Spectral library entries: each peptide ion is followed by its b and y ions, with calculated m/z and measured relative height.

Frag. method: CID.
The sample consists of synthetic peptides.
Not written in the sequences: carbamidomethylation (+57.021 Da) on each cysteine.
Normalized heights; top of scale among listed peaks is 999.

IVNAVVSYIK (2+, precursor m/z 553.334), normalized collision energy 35
213.160 169 b2
260.197 64 y2
305.184 8 y5(2+)
327.203 213 b3
390.237 70 y7(2+)
398.240 194 b4
423.260 112 y3
447.258 107 y8(2+)
497.308 175 b5
510.292 195 y4
596.377 28 b6
609.361 270 y5
683.409 39 b7
708.429 389 y6
779.466 139 y7
846.472 126 b8
893.509 999 y8
959.556 146 b9
992.578 51 y9

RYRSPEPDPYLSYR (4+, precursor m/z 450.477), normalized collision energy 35
159.429 1 b3(3+)
175.119 7 y1
213.111 23 y3(2+)
269.653 108 y4(2+)
296.156 1 b7(3+)
320.172 1 b2
334.498 6 b8(3+)
338.182 53 y2
351.184 9 y5(2+)
366.849 44 b9(3+)
395.204 14 b6(2+)
399.711 23 y6(2+)
421.204 93 b10(3+)
425.214 420 y3
443.730 2 b7(2+)
457.224 1 y7(2+)
458.898 29 b11(3+)
476.273 1 b3
493.912 1 y12(3+)
501.244 149 b8(2+)
505.751 3 y8(2+)
538.298 342 y4
542.263 1 b13(3+)
548.267 4 y13(3+)
549.770 803 b9(2+)
563.305 3 b4
570.272 3 y9(2+)
618.798 5 y10(2+)
631.302 999 b10(2+)
660.358 1 b5
687.844 71 b11(2+)
701.362 8 y5
731.360 5 b12(2+)
740.365 1 y12(2+)
789.400 1 b6
798.414 1 y6
886.453 1 b7

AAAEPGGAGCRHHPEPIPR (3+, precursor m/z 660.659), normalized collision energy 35
214.119 15 b3
272.172 13 y2
306.179 1 y5(2+)
343.161 28 b4
354.706 19 y6(2+)
385.256 1 y3
423.235 23 y7(2+)
440.214 5 b5
482.309 65 y4
491.764 3 y8(2+)
497.235 4 b6
554.257 13 b7
568.257 28 b12(2+)
569.815 3 y9(2+)
611.351 27 y5
625.294 32 b8
636.786 298 b13(2+)
649.830 32 y10(2+)
678.341 35 y11(2+)
682.315 4 b9
685.313 4 b14(2+)
708.404 173 y6
713.860 16 y12(2+)
742.370 20 y13(2+)
749.834 46 b15(2+)
770.881 57 y14(2+)
798.360 2 b16(2+)
819.408 999 y15(2+)
842.346 3 b10
845.463 11 y7
854.902 20 b17(2+)
883.929 72 y16(2+)
903.429 6 b18(2+)
982.522 4 y8
998.447 4 b11
1135.506 15 b12
1138.623 1 y9
1272.565 9 b13